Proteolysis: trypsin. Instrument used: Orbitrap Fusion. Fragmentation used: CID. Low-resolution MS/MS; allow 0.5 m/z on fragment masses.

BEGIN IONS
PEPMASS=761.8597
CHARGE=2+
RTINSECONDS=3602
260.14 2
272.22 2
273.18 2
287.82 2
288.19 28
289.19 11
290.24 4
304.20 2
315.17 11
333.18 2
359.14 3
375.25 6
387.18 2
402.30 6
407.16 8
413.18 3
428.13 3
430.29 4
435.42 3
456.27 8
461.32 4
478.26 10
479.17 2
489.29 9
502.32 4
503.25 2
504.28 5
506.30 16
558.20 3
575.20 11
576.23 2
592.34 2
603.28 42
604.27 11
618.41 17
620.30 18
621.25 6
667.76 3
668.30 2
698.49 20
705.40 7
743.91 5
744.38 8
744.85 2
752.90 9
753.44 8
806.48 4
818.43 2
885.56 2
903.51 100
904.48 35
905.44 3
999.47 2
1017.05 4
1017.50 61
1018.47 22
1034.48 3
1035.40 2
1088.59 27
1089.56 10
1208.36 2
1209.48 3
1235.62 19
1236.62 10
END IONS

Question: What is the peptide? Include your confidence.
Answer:
1. MGVFANPTSESSPAK (0.99)

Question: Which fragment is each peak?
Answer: 903.51 y9+, 1017.50 y10+, 603.28 b6-NH3+, 904.48 y9+ iso1, 288.19 b3+, 1088.59 y11+, 1018.47 y10+ iso1, 1235.62 y12+, 620.30 b6+, 618.41 y6+, 506.30 b5+, 315.17 y3+, 604.27 b6-NH3+ iso1, 1089.56 y11+ iso1, 478.26 a5+, 1236.62 y12+ iso1, 489.29 y5+, 752.90 parent-H2O++, 407.16 a4+, 705.40 y7+, 402.30 y4+, 621.25 b6+ iso1, 806.48 y8+, 1034.48 b10+, 905.44 b9+, 592.34 a6+, 260.14 a3+, 885.56 y9-H2O+, 999.47 y10-H2O+, 1035.40 b10+ iso1, 818.43 b8+